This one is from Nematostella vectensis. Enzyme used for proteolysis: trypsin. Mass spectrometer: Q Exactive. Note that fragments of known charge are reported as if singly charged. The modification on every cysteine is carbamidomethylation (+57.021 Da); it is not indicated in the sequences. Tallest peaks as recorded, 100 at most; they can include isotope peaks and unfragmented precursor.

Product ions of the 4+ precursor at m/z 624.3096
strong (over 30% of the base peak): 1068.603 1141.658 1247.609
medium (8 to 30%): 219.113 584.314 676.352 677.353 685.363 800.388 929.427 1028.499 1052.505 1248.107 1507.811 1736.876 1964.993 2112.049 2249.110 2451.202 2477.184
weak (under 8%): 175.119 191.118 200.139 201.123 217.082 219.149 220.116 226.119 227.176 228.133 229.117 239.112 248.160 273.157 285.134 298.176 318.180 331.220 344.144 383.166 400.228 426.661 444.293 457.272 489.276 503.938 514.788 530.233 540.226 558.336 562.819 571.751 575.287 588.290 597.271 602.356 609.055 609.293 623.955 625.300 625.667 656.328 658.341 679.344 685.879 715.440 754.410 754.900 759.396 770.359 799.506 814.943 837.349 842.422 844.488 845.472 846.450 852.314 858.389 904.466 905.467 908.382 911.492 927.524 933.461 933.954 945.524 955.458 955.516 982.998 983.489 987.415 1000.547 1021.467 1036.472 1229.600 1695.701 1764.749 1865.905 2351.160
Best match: [Carbamyl]-TTHFVEGGDHGNREDKINGLVR (strong)
Modified residues: carbamylation on the N-terminus; Chemical formula: C104H164N36O36; Precursor mass error: -0.6 ppm; Source protein: Large ribosomal subunit protein uL30 (NEMVEDRAFT_v1g245394, A7SHY5); Residues: 221-242; Organism: Nematostella vectensis; Residues the ladder does not order: T1-T2, G7-D9, G11-D15, K16-I17, G19-V21
Matched peaks: [(175.119, "y1"), (383.166, "b3"), (444.293, "y4"), (530.233, "b4"), (558.336, "y5"), (677.353, "y12-NH3++"), (685.879, "y12++"), (754.410, "y13++"), (799.506, "y7"), (933.461, "y17++"), (982.998, "y18++"), (987.415, "b9"), (1247.609, "parent++"), (1248.107, "parent++ 13C"), (1507.811, "y13"), (1695.701, "b15"), (1736.876, "y16"), (1865.905, "y17"), (1964.993, "y18"), (2112.049, "y19"), (2249.110, "y20")]